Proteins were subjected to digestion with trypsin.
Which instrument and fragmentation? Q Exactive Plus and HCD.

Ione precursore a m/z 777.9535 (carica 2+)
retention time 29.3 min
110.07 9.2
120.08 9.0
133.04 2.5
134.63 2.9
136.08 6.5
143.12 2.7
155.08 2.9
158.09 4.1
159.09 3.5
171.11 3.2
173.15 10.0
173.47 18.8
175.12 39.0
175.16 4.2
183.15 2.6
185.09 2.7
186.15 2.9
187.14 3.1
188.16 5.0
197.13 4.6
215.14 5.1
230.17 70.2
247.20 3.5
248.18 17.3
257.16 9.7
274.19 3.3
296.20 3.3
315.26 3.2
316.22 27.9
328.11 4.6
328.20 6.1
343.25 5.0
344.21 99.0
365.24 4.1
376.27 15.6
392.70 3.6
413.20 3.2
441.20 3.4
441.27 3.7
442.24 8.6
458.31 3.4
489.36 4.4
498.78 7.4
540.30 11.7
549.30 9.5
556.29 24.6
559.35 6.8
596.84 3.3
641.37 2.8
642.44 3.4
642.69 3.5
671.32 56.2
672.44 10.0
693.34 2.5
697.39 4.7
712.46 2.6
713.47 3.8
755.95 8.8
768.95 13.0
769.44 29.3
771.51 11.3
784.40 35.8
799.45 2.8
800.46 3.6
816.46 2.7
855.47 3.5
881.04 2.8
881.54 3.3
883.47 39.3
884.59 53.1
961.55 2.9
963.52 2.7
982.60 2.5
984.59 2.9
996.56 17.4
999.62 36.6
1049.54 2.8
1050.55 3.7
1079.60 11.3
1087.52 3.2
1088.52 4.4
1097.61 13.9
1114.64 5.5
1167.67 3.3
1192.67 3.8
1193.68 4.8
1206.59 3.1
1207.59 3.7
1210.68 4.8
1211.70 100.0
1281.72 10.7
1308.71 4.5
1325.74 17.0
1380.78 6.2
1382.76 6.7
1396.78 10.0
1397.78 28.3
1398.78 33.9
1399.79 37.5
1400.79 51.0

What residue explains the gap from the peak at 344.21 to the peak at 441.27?
The interval measures 97.06 and matches proline (P), residue mass 97.05.

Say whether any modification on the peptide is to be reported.
Yes, the following: a TMT 6/10/11-plex tag on the N-terminus.

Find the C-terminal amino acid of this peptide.
Arginine, written R.

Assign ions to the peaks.
175.12 y1+; 274.19 y2+; 458.31 y4+; 559.35 y5+; 672.44 y6+; 771.51 y7+; 884.59 y8+; 999.62 y9+; 1114.64 y10+; 1211.70 y11+; 344.21 b1+; 441.27 b2+; 556.29 b3+; 671.32 b4+; 784.40 b5+; 883.47 b6+; 996.56 b7+; 1097.61 b8+; 1210.68 b9+; 1281.72 b10+; 158.09 y1-NH3+; 257.16 y2-NH3+; 328.20 y3-NH3+; 982.60 y9-NH3+; 1079.60 b8-H2O+; 1192.67 b9-H2O+; 316.22 a1+; 855.47 a6+; 768.95 parent-H2O++; 769.44 parent-NH3++; 143.12 AV-CO internal; 171.11 AV internal; 187.14 IT-CO internal; 197.13 IT-H2O internal; 215.14 IT internal; 328.11 PDD internal; 441.20 PDDI internal; 230.17 whole tag; 1193.68 b9-H2O+ iso1

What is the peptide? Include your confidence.
(+229.16)-NPDDIVITLAVR
Confidence: 99%

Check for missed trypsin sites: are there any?
It has none.

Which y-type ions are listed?
y1, y2, y4, y5, y6, y7, y8, y9, y10 and y11.

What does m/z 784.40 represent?
m/z 784.40 represents b5+, namely the first 5 residues (NPDDI), charge 1+.